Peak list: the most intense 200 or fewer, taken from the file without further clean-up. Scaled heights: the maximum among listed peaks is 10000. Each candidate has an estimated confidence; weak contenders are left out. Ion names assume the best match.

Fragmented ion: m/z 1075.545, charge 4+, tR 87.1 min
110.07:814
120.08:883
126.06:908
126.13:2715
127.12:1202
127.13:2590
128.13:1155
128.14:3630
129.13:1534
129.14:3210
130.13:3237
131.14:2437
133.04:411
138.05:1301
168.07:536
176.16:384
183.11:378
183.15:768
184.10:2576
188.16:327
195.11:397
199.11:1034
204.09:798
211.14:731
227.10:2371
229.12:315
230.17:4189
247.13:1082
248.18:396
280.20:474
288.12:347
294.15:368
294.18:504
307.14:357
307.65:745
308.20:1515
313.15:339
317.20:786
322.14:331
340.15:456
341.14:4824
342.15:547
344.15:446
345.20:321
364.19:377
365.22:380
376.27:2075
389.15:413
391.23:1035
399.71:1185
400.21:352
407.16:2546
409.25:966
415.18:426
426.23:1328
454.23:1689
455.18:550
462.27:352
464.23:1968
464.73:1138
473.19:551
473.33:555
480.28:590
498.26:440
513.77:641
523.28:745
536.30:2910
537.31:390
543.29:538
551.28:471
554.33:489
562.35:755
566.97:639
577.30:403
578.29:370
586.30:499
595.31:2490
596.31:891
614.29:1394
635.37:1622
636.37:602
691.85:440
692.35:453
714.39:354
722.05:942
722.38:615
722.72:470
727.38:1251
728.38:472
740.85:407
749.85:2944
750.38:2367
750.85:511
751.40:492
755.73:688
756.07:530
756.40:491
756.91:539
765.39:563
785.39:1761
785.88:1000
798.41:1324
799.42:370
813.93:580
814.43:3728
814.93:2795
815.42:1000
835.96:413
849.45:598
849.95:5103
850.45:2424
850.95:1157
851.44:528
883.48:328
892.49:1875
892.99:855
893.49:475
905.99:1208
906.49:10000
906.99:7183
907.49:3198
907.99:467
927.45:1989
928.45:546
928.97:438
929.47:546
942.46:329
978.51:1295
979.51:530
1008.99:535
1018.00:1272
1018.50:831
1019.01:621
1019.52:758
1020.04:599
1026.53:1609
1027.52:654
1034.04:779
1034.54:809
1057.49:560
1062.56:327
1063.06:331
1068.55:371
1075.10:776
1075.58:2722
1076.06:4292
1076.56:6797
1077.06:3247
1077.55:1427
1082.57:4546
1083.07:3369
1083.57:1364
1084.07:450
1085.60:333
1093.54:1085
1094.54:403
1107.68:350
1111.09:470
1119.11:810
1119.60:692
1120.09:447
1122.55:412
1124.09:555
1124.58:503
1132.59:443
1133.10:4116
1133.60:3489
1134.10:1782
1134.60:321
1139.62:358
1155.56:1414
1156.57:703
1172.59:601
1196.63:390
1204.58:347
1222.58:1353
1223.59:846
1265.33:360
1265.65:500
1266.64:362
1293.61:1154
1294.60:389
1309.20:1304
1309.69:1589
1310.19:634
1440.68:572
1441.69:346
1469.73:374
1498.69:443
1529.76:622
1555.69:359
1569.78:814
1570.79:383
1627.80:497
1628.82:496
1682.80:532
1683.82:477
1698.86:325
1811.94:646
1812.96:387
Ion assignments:
ion	m/z
y1 +K[TMT6plex]	376.27
y2 +C[Carbamidomethyl]	536.30
y3 +V	635.37
y5 +K[Succinyl]D	978.51
y6 +D	1093.54
y7 +E	1222.58
y8 +A	1293.61
y9 +F	1440.68
y15(2+)	1018.00
b1 +[TMT6plex]-S	317.20
b3 +HC[Carbamidomethyl]	614.29
b3(2+)	307.65
b4 +I	727.38
b4(2+)	364.19
b5 +A	798.41
b5(2+)	399.71
b6 +E	927.45
b6(2+)	464.23
b7 +V	1026.53
b7(2+)	513.77
b8 +E	1155.56
b8(2+)	578.29
b9(2+) +K[TMT6plex]	756.91
b10(2+) +D	814.43
b10(3+)	543.29
b11(2+) +A	849.95
b11(3+)	566.97
b12(2+) +I	906.49
b16(2+)	1133.10
b16(3+)	755.73
y7-18	1204.58
y15-18(2+)	1008.99
y17-18(2+)	1122.55
b16-18(2+)	1124.09
b16-17(2+)	1124.58
a3	586.30
IP-28 internal	183.15
PP internal	195.11
PE-28 internal	199.11
IP internal	211.14
PE internal	227.10
EV internal	229.12
TAD internal	288.12
LPP internal	308.20
PEN internal	341.14
DK[Succinyl] internal	344.15
IPEN internal	454.23
EDK[Succinyl]-18 internal	455.18
EDK[Succinyl] internal	473.19
PPLTA internal	480.28
PLTAD internal	498.26
PENLP internal	551.28
PPLTAD internal	595.31
immonium H	110.07
immonium F	120.08
immonium C(cam)	133.04
tag ion	230.17
reporter ion	126.13
reporter ion	127.12
reporter ion	127.13
reporter ion	128.13
reporter ion	128.14
reporter ion	129.13
reporter ion	129.14
reporter ion	130.13
reporter ion	131.14
PEN internal 13C	342.15
b5(2+) 13C	400.21
b6(2+) 13C	464.73
y2 13C	537.31
PPLTAD internal 13C	596.31
y3 13C	636.37
b4 13C	728.38
b16(3+) 13C	756.07
b16(3+) 13C2	756.40
b5 13C	799.42
b10(2+) 13C	814.93
b10(2+) 13C2	815.42
b11(2+) 13C	850.45
b11(2+) 13C2	850.95
b12(2+) 13C	906.99
b12(2+) 13C2	907.49
b12(2+) 13C3	907.99
b6 13C	928.45
y5 13C	979.51
y15(2+) 13C	1018.50
b7 13C	1027.52
y6 13C	1094.54
b16(2+) 13C	1133.60
b16(2+) 13C2	1134.10
b16(2+) 13C3	1134.60
b8 13C	1156.57
y8 13C	1294.60
y9 13C	1441.69
Match: [TMT6plex]-SHC[Carbamidomethyl]IAEVEK[TMT6plex]DAIPENLPPLTADFAEDK[Succinyl]DVC[Carbamidomethyl]K[TMT6plex] - probable, 85%
Chemical formula: C179[13C]12H303N42[15N]3O62S2; Backbone bonds with an ion: 20 of 30; Observed mass: 4298.151 Da; Residues whose order the peaks leave open: H2-C3, P13-L16, P17-D22, K27-D28

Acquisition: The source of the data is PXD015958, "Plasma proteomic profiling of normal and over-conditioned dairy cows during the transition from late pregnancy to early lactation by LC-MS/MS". The sample material stems from Bos taurus. Sample conditions: strain: Holstein; material: blood plasma. For digestion, trypsin was used. For these measurements the instrument was Q Exactive Plus.